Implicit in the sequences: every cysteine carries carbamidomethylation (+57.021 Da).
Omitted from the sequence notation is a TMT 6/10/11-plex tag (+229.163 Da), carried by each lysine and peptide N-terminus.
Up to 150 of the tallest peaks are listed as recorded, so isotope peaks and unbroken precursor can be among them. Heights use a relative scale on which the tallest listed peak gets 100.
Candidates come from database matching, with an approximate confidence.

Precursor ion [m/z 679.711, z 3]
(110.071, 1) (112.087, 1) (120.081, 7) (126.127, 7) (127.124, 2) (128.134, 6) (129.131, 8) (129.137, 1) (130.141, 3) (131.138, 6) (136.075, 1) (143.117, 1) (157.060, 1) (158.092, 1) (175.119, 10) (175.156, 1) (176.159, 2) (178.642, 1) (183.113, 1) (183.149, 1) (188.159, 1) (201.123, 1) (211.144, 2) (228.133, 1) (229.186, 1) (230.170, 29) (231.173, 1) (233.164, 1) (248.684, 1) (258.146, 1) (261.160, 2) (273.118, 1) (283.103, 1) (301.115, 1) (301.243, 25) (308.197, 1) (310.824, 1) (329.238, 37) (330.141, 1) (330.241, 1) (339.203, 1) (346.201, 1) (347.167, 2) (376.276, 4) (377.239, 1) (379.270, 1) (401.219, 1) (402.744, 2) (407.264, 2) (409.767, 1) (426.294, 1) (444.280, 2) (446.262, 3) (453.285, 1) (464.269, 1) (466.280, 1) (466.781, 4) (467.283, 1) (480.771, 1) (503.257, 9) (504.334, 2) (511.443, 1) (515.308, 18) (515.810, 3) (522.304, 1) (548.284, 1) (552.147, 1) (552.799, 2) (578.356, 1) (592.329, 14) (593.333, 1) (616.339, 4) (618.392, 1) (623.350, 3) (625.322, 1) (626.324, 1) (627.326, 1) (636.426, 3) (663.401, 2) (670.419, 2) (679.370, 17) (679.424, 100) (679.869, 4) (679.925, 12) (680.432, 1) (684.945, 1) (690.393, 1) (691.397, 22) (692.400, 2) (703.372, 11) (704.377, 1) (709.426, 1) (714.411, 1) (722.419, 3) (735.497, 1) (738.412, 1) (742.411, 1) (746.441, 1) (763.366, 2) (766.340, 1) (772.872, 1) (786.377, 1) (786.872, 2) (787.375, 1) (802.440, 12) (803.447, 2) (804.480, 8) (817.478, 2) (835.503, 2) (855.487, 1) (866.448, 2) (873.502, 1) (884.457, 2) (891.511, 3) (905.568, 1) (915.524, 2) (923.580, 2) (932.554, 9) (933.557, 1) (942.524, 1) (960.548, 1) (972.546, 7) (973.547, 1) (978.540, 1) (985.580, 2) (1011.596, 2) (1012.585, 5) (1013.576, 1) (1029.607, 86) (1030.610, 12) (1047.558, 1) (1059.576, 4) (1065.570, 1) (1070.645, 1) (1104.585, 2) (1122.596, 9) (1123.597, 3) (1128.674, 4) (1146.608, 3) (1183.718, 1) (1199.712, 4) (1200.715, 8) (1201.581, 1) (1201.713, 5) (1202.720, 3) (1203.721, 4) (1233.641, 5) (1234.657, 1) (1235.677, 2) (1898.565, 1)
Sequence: FSQVISSSGIVSLGVGDR (confidence 99%)
PTMs: only the fixed ones
Chemical formula: C86[13C]4H150N23[15N]O29
Calculated mass: 2036.1105 Da
Intensity explained: 32%
Protein: Collagen type VI alpha 3 chain (COL6A3, A0ABI7X184)
Position in protein: 1353-1370
Protein's organism: Felis catus
Precursor neutral mass: 2036.111 Da
Stretches of unproven order: G14-V15, G16-D17
Peak annotations:
* 112.09 = imm. R-NH3
* 120.08 = imm. F
* 126.13 = reporter
* 127.12 = reporter
* 128.13 = reporter
* 129.13 = reporter
* 129.14 = reporter
* 130.14 = reporter
* 131.14 = reporter
* 158.09 = y1-NH3
* 175.12 = y1
* 230.17 = intact tag
* 231.17 = intact tag isotope
* 258.15 = int(SGI)
* 273.12 = y2-NH3
* 330.14 = y3-NH3
* 347.17 = y3
* 377.24 = b1
* 446.26 = b2-H2O
* 464.27 = b2
* 503.26 = y5
* 592.33 = b3
* 593.33 = b3 isotope
* 616.34 = y6
* 663.40 = a4
* 691.40 = b4
* 692.40 = b4 isotope
* 703.37 = y7
* 704.38 = y7 isotope
* 802.44 = y8
* 803.45 = y8 isotope
* 804.48 = b5
* 873.50 = b6-H2O
* 891.51 = b6
* 915.52 = y9
* 972.55 = y10
* 973.55 = y10 isotope
* 978.54 = b7
* 1047.56 = b8-H2O
* 1059.58 = y11
* 1065.57 = b8
* 1104.59 = b9-H2O
* 1122.60 = b9
* 1123.60 = b9 isotope
* 1146.61 = y12
* 1233.64 = y13
* 1235.68 = b10

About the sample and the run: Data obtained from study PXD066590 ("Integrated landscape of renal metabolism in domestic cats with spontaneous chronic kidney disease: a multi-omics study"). The specimen is from Felis catus. The sample: material: kidney medulla. Digested with trypsin. Measured on Orbitrap Fusion Lumos.